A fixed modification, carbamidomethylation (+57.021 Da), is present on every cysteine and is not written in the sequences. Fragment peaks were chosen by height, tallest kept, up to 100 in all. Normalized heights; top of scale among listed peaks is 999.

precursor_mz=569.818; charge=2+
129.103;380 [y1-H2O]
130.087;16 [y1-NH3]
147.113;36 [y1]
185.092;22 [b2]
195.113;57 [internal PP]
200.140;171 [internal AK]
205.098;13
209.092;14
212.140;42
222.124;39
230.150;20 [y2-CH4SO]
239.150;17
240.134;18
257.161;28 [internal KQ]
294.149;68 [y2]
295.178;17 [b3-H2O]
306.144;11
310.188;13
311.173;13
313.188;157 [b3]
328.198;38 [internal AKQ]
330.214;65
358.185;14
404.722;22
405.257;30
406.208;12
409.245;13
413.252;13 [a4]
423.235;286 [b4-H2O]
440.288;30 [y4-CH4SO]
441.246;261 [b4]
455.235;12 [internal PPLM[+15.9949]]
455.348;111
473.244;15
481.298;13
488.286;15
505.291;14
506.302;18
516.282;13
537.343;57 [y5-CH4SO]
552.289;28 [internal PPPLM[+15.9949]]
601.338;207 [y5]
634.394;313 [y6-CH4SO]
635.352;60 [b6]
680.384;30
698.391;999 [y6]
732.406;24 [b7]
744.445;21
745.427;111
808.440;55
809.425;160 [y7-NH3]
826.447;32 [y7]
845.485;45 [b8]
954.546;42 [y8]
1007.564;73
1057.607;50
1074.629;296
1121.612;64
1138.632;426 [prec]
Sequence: [+42.0106]-AAKQPPPLM[+15.9949]K
ID confidence: confident, 99%
Could also be: none close
Elemental formula: C51H87N13O14S
Calculated monoisotopic mass: 1137.6216 Da
Share of listed intensity explained: 76%
Backbone bonds with an ion: 8 of 9
Order not fixed by the main ion series: A1-A2

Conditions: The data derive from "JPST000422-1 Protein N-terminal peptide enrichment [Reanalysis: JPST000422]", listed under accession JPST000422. Recorded for this sample: run type: fraction series; organism: Homo sapiens; strain: HEK293T; material: cells; extract: TrypN digest, SCX salt gradient fractionation; fraction: SCX fraction 15. Digestion was done with trypsin. Data acquired on Orbitrap Fusion Lumos.